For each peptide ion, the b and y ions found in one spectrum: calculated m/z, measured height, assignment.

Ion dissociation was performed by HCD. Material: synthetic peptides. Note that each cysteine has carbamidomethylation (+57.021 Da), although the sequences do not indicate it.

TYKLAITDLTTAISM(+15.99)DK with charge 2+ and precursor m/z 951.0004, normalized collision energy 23
496.207 ... 500 y4
506.297 ... 500 b4
577.334 ... 500 b5
690.419 ... 500 b6
818.945 ... 750 y15++
882.424 ... 250 y8
1110.535 ... 250 y10
1211.582 ... 1000 y11
1324.667 ... 500 y12
1395.704 ... 500 y13
1508.788 ... 500 y14

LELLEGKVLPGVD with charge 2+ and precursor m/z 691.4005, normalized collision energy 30
134.045 ... 50 y1
233.113 ... 110 y2
243.134 ... 910 b2
290.135 ... 20 y3
356.218 ... 520 b3
387.187 ... 1000 y4
469.302 ... 60 b4
500.271 ... 100 y5
570.337 ... 20 y11++
575.348 ... 20 b11++
598.345 ... 60 b5
599.340 ... 10 y6
655.366 ... 10 b6
727.435 ... 20 y7
783.461 ... 60 b7
784.456 ... 210 y8
882.529 ... 160 b8
913.499 ... 240 y9
995.614 ... 300 b9
1026.583 ... 130 y10
1139.667 ... 90 y11
1149.688 ... 110 b11

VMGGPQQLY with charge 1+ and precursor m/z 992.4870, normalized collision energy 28
182.081 ... 100 y1
231.116 ... 40 b2
288.138 ... 20 b3
295.165 ... 10 y2
345.159 ... 160 b4
423.224 ... 180 y3
442.212 ... 60 b5
551.282 ... 30 y4
570.270 ... 600 b6
648.335 ... 730 y5
698.329 ... 1000 b7
705.357 ... 190 y6
762.378 ... 290 y7
811.413 ... 890 b8
893.419 ... 120 y8

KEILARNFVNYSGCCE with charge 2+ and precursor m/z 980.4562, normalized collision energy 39
148.060 ... 60 y1
258.145 ... 100 b2
308.091 ... 1000 y2
371.229 ... 130 b3
468.122 ... 150 y3
484.313 ... 50 b4
486.785 ... 40 b8++
525.143 ... 20 y4
555.350 ... 50 b5
593.341 ... 50 b10++
612.175 ... 30 y5
674.872 ... 20 b11++
711.451 ... 90 b6
775.239 ... 20 y6
825.494 ... 120 b7
972.562 ... 120 b8
1071.631 ... 80 b9
1185.674 ... 200 b10
1348.737 ... 20 b11
1476.599 ... 20 y12
1492.791 ... 20 b13

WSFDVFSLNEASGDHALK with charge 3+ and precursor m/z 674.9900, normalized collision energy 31
147.113 ... 340 y1
260.197 ... 330 y2
274.119 ... 330 b2
320.674 ... 30 y6++
331.234 ... 130 y3
364.190 ... 110 y7++
399.709 ... 70 y8++
464.230 ... 40 y9++
468.293 ... 420 y4
577.794 ... 90 y11++
621.310 ... 160 y12++
635.282 ... 140 b5
640.341 ... 380 y6
694.844 ... 300 y13++
727.373 ... 1000 y7
744.378 ... 80 y14++
798.410 ... 860 y8
801.892 ... 80 y15++
869.383 ... 60 b7
875.426 ... 100 y16++
918.942 ... 110 y17++
927.453 ... 390 y9
1041.496 ... 710 y10
1154.580 ... 230 y11
1225.552 ... 30 b10
1241.612 ... 360 y12
1388.680 ... 200 y13

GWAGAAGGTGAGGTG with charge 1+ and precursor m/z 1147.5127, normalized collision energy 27
244.108 ... 40 b2
291.130 ... 30 y4
315.145 ... 50 b3
362.167 ... 50 y5
372.167 ... 60 b4
419.188 ... 200 y6
443.204 ... 160 b5
514.241 ... 290 b6
520.236 ... 320 y7
571.262 ... 170 b7
577.258 ... 430 y8
628.284 ... 220 b8
634.279 ... 1000 y9
705.316 ... 680 y10
729.331 ... 340 b9
776.353 ... 160 y11
786.353 ... 210 b10
833.375 ... 500 y12
857.390 ... 470 b11
904.412 ... 460 y13
914.411 ... 190 b12
971.433 ... 170 b13
1072.481 ... 250 b14
1090.491 ... 30 y14